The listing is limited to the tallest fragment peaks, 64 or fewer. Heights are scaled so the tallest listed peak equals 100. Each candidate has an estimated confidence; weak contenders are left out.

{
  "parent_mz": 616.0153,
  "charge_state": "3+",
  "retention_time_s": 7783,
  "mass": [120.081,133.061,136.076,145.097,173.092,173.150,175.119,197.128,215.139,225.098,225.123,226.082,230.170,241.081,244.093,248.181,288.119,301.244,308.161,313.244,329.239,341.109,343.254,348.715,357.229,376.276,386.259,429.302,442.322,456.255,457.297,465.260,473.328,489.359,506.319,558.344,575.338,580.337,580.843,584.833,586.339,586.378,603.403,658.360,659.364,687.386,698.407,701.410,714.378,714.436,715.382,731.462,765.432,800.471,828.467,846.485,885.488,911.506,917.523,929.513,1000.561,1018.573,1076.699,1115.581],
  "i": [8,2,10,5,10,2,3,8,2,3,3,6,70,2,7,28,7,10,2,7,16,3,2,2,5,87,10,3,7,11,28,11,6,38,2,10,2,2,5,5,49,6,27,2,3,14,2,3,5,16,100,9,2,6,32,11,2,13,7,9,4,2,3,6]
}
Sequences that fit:
1. (+229.16)-VGAEELTADQNLK(+229.16), probability 99%
Bond coverage: 12 of 12
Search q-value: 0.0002
Species: Homo sapiens
Neutral mass: 1845.024 Da
Order not shown by the fragments: none
Explained peaks:
m/z 145.097: int. TA-CO
m/z 173.092: int. TA
m/z 197.128: int. LT-H2O
m/z 215.139: int. LT
m/z 230.170: whole tag
m/z 244.093: int. DQ
m/z 288.119: int. TAD
m/z 301.244: a1
m/z 329.239: b1
m/z 376.276: y1
m/z 386.259: b2
m/z 429.302: a3
m/z 457.297: b3
m/z 489.359: y2
m/z 558.344: a4
m/z 586.339: b4
m/z 586.378: y3-NH3
m/z 603.403: y3
m/z 687.386: a5
m/z 714.436: y4-NH3
m/z 715.382: b5
m/z 731.462: y4
m/z 800.471: a6
m/z 828.467: b6
m/z 846.485: y5
m/z 911.506: b7-H2O
m/z 917.523: y6
m/z 929.513: b7
m/z 1018.573: y7
m/z 1115.581: b9

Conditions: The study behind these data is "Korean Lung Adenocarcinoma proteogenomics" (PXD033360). The sample was prepared from Homo sapiens. Sample details: material: lung tissue; clinical group: never-smoker lung adenocarcinoma without EGFR or ALK alteration; extract: tryptic peptides, high-pH reversed-phase fraction, global proteome; fraction: 3. Enzyme: trypsin. Fragmentation by HCD; spectra measured on Q Exactive.